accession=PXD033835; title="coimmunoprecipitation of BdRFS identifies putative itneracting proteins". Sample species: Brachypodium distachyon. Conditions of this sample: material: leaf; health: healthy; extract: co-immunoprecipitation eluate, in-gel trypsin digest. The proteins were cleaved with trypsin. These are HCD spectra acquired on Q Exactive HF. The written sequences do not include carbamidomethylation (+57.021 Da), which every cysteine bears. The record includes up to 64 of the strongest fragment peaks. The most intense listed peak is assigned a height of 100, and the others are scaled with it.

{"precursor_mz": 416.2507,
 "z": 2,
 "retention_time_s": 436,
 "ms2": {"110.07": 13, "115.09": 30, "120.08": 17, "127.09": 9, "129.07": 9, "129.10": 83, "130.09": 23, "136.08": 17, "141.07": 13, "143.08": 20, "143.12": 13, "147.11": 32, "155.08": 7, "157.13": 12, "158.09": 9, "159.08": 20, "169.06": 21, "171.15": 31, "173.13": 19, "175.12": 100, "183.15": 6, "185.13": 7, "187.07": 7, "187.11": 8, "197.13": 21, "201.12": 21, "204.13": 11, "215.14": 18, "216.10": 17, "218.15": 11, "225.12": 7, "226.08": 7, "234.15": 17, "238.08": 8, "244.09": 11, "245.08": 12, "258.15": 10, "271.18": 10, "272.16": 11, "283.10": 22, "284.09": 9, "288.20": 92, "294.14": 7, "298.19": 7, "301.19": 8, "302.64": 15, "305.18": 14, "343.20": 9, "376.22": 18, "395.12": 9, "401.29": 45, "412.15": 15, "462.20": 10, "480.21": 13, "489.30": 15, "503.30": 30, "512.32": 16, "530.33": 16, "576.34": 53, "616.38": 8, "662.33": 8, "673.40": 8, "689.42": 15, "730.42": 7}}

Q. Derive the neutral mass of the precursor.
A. The value is 830.487 Da, the product of (m/z − 1.00728) and 2.

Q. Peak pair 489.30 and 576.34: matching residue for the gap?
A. The spacing comes out at 87.04. That corresponds to serine (S), residue mass 87.03.

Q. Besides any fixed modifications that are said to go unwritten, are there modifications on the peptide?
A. Modifications to report: none.

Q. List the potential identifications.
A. AAISIAASK
Confidence: very strong, 99%

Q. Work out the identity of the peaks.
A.
ion	m/z
a2	115.09
y1-H2O	129.10
y1-NH3	130.09
b2	143.08
y1	147.11
y2	234.15
int(AIS)	272.16
y3	305.18
b4	343.20
y4	376.22
y5	489.30
y6	576.34
y7	689.42

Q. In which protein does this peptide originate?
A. Large ribosomal subunit protein uL16c (rpl16, B3TN87), residues 116 to 124; the same sequence is also encoded elsewhere (other genes: 1).

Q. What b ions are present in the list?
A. b2 and b4.